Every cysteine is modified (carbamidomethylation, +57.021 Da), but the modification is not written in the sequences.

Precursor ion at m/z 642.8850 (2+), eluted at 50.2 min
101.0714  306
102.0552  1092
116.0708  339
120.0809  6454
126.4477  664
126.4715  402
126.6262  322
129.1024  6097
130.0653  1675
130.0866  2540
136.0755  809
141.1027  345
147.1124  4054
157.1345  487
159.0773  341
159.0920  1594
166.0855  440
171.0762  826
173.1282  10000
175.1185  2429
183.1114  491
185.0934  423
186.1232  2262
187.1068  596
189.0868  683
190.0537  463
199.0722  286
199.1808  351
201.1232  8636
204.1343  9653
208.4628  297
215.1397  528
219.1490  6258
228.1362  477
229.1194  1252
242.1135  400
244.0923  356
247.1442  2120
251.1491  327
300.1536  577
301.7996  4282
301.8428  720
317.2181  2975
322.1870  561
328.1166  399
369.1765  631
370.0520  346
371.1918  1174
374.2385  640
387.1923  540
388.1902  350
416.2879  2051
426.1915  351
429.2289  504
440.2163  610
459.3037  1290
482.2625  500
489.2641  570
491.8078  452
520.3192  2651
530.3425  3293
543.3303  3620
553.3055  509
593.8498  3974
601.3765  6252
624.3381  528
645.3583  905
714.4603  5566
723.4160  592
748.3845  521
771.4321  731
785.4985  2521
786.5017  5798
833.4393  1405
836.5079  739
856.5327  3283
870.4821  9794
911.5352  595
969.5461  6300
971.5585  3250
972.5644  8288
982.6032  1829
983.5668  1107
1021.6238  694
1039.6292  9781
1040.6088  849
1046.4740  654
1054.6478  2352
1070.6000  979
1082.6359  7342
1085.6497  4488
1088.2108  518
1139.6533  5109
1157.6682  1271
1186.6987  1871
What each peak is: 175.12 [y1 +R] | 459.30 [y4 +GVK] | 530.34 [y5 +A] | 601.38 [y6 +A] | 714.46 [y7 +I] | 785.50 [y8 +A] | 856.53 [y9 +A] | 971.56 [y10 +D] | 201.12 [b2 +SI] | 429.23 [b4 +ID] | 183.11 [b2-H2O] | 482.26 [b5-H2O] | 173.13 [a2] | 300.15 [int. IDA] | 371.19 [int. IDAA]
Proposed peptide: SIIDAAIAAGVKR
How sure: high, 99%
Could also be: nothing close
Mods: none | Formula: C56H101N17O17 | Theoretical neutral mass: 1283.7561 Da | Precursor mass error: -0.5 ppm | Matched intensity: 24% | Bond coverage: 9 of 12 | Species: Sordaria macrospora | Order not fixed by the main ion series: S1-I2, G10-K12

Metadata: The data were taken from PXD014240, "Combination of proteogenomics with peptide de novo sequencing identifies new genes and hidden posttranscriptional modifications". Species: Sordaria macrospora. Sample conditions: strain: R19027 (wild type); genotype: wild type; genome: PRJNA391581; material: mycelium; time: 7 days; medium: BMM liquid medium; method: trypsin digestion, pH 8. Proteins were cut into peptides with trypsin.